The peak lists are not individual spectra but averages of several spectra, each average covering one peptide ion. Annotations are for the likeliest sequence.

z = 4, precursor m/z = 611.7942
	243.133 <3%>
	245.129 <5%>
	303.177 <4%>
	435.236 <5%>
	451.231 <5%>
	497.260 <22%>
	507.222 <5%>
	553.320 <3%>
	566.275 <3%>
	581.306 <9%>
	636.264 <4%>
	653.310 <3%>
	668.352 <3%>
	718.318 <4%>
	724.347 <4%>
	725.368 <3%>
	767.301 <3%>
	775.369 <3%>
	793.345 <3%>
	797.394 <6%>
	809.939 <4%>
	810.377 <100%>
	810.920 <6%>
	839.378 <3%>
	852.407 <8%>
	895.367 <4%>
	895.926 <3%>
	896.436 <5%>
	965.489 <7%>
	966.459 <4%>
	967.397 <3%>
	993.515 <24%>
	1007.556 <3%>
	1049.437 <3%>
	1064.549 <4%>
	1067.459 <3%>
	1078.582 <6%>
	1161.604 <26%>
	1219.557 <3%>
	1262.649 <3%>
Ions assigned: 1161.604 -> y11 | 993.515 -> y9 | 497.260 -> y9²⁺ | 581.306 -> y11²⁺ | 797.394 -> y7 | 507.222 -> int(PFFD) | 636.264 -> int(PFFDE) | 1064.549 -> y10 | 303.177 -> y3 | 1262.649 -> y12 | 553.320 -> y5 | 668.352 -> y6 | 1219.557 -> b11-CH4SO
Putative IDs: {"LSPFFDEM(ox)QATPAPVEDIHGAR": 0.85, "LSP(ox)FFDEMQATPAPVEDIHGAR": 0.05}
Localization is not certain.
Chemical formula: C108H162N28O35S
Matched intensity: 36%
Cleavages seen: 8 of 21
Species: Escherichia coli

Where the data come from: Derived from Escherichia coli. Which fragmentation method? HCD.